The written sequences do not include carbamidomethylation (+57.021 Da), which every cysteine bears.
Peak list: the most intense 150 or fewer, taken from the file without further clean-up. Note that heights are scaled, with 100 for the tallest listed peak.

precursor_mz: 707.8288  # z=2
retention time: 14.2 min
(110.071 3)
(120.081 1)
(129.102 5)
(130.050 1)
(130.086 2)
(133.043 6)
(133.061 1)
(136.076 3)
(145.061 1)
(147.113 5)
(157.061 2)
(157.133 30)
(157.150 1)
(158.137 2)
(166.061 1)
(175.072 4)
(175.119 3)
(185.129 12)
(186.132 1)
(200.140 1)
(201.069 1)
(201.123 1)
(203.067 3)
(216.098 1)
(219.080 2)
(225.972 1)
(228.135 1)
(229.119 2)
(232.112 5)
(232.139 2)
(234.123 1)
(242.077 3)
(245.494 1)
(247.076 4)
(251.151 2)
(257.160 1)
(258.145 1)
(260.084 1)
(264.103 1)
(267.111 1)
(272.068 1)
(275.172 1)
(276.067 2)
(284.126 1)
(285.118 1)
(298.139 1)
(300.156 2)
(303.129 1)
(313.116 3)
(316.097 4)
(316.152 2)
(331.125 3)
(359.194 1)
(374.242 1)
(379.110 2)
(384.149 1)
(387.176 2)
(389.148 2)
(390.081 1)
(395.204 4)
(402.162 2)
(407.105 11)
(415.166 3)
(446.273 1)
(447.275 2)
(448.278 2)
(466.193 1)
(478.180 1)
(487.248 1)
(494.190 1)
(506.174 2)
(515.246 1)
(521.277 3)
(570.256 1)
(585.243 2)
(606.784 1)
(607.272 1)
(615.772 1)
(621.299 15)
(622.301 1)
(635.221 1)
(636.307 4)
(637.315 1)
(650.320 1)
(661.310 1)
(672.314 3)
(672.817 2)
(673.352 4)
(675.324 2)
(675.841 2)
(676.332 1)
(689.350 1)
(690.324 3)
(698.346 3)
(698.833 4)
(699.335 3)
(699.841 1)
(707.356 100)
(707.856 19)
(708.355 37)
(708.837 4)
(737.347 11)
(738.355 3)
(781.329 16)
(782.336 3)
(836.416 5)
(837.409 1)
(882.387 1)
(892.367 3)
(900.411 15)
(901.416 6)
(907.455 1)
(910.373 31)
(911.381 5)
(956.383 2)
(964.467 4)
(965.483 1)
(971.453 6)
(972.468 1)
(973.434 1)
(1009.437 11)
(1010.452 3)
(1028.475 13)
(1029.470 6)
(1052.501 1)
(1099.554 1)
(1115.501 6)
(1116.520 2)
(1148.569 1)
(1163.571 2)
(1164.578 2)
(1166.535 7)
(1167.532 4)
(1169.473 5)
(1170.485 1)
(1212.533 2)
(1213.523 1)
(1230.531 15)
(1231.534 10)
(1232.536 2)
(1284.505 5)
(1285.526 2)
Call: ALN(+0.98)SGAYTDM(+15.99)VQK [confident]
Modifications: deamidation on N3 and oxidation on M10 | Elemental formula: C59H95N15O23S | Calculated mass: 1413.6446 Da | Neutral mass: 1413.643 Da
Identified fragments: 157.133 (a_2); 900.411 (y_7); 1230.531 (y_11); 1028.475 (y_9); 185.129 (b_2); 737.347 (y_6); 1231.534 (y_11 isotope); 1166.535 (y_11-CH4SO); 1115.501 (y_10); 901.416 (y_7 isotope); 1029.470 (y_9 isotope); 971.453 (y_8); 147.113 (y_1); 129.102 (y_1-H2O); 836.416 (y_7-CH4SO); 673.352 (y_6-CH4SO); 698.833 (p-H2O++); 1167.532 (y_11-CH4SO isotope); 636.307 (y_5); 672.314 (y_12++); 738.355 (y_6 isotope); 331.125 (internal-N(+0.98)SGA); 1010.452 (y_9-H2O); 136.076 (immonium Y); 699.335 (p-H2O++ isotope); 521.277 (y_4); 672.817 (y_12++ isotope); 130.086 (y_1-NH3); 300.156 (b_3); 1212.533 (y_11-H2O); 158.137 (a_2 isotope); 316.152 (internal-LN(+0.98)S); 1232.536 (y_11 2nd isotope); 699.841 (p-H2O++ 2nd isotope); 615.772 (y_11++); 907.455 (y_8-CH4SO); 275.172 (y_2); 216.098 (internal-SGA); 487.248 (a_6); 515.246 (b_6); 374.242 (y_3); 258.145 (y_2-NH3); 257.160 (y_2-H2O); 637.315 (y_5 isotope); 186.132 (b_2 isotope); 298.139 (internal-LN(+0.98)S-H2O)

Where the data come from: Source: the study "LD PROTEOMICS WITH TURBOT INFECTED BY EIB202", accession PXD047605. The sample was sourced from Scophthalmus maximus. Sample conditions: material: liver lipid droplets; time: 48 hours post-injection; treatment: PBS injection (control). Enzymatic digestion was performed using trypsin. Peptides were fragmented with HCD and the spectra were recorded on Q Exactive HF.